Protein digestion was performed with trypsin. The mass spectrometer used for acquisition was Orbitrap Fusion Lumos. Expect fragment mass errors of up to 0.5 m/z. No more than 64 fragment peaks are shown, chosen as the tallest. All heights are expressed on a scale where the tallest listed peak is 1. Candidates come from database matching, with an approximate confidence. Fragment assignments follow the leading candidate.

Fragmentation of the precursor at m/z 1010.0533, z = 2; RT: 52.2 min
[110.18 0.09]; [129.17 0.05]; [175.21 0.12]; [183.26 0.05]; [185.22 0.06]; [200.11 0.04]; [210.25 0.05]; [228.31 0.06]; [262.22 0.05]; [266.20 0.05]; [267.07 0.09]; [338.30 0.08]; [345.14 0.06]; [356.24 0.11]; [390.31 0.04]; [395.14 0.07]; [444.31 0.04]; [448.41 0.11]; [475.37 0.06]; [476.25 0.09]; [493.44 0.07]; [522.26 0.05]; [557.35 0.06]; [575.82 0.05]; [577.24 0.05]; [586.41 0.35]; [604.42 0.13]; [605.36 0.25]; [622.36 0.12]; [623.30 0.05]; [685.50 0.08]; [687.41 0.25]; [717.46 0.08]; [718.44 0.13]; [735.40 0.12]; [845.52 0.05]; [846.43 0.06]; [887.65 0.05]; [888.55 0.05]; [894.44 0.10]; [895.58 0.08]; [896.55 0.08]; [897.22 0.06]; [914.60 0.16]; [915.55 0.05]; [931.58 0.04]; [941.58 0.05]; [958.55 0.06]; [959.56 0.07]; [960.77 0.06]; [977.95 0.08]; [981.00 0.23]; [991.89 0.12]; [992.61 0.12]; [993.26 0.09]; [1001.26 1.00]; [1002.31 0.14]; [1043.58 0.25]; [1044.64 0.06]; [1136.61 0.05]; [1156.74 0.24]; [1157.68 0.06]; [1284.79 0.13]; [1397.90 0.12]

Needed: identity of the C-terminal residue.
Arginine [R].

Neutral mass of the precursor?
The calculation (m/z − 1.00728) × 2 returns 2018.092 Da.

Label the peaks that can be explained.
175.21 (y1 +R) | 262.22 (y2 +S) | 390.31 (y3 +Q) | 586.41 (y5 +PV) | 687.41 (y6 +T) | 914.60 (y8 +NI) | 1043.58 (y9 +E) | 522.26 (y9 2+) | 1156.74 (y10 +L) | 1284.79 (y11 +K) | 1397.90 (y12 +L) | 228.31 (b2 +QV) | 356.24 (b3 +Q) | 493.44 (b4 +H) | 622.36 (b5 +E) | 735.40 (b6 +L) | 210.25 (b2-H2O) | 338.30 (b3-H2O) | 475.37 (b4-H2O) | 476.25 (b4-NH3) | 604.42 (b5-H2O) | 605.36 (b5-NH3) | 717.46 (b6-H2O) | 718.44 (b6-NH3) | 845.52 (b7-H2O) | 846.43 (b7-NH3) | 958.55 (b8-H2O) | 959.56 (b8-NH3) | 200.11 (a2) | 1001.26 (parent-H2O 2+) | 110.18 (immonium H) | 623.30 (b5 isotope) | 915.55 (y8 isotope) | 1044.64 (y9 isotope) | 1157.68 (y10 isotope)

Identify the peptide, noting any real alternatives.
QVQHELKLENITPVQSR
Reliability: 99%
Alternatives: none

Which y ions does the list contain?
y1, y2, y3, y5, y6, y8, y9, y10, y11 and y12.

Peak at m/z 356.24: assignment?
The ion observed at m/z 356.24 is b3. It represents the first 3 residues (QVQ), charge 1+.

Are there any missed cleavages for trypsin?
Cleavage did not occur after K7; the total is 1.

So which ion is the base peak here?
m/z 1001.26 is labelled parent-H2O 2+, which refers to the whole peptide after loss of water.